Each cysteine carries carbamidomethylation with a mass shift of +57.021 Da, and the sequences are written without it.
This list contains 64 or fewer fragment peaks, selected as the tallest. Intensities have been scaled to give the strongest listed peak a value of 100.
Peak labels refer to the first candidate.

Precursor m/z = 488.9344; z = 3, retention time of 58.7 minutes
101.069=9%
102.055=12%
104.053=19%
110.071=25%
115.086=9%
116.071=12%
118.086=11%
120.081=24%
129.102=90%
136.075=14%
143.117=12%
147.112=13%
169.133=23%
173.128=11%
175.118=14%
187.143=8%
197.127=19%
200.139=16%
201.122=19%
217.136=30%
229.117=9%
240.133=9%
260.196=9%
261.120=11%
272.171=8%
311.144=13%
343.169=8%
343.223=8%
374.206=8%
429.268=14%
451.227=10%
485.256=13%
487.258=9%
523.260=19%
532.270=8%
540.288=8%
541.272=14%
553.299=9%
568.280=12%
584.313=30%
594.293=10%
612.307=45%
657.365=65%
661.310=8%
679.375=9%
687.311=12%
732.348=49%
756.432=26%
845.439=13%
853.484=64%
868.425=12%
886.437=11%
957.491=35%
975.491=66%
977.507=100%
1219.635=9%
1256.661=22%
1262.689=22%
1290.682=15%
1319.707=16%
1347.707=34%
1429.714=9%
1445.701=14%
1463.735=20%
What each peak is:
* 118.086 = y1
* 657.365 = y7
* 756.432 = y8
* 853.484 = y9
* 343.169 = b3
* 541.272 = b5
* 612.307 = b6
* 1290.682 = b13
* 1347.707 = b14
* 523.260 = b5-H2O
* 594.293 = b6-H2O
* 584.313 = a6
* 1262.689 = a13
* 1319.707 = a14
* 240.133 = int. PAA
* 102.055 = immonium E
Shortlist:
1. GREPTAPVSRPAAGV: 99%
PTMs: none | Chemical formula: C62H105N21O20 | Calculated mass: 1463.7845 Da | Precursor mass error: -2.1 ppm | Share of listed intensity explained: 31% | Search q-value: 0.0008 | Organism: Mus musculus | Neutral mass: 1463.781 Da

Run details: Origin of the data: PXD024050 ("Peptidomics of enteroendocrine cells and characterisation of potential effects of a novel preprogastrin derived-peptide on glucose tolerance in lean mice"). Derived from Mus musculus. Peptidomics of mouse enteroendocrine cells (FACS-purified NeuroD1/YFP-positive cells), gastrointestinal tissue and primary intestinal culture supernatants to identify novel gut-derived peptides. Designs include regional comparison along the gut, basal versus forskolin/IBMX/glucose-stimulated secretion, and lean versus high fat diet-fed mice. Selected candidate peptides were then tested in vivo for effects on glucose tolerance. Sample preparation did not include digestion with a protease. Note that the instrument was Q Exactive.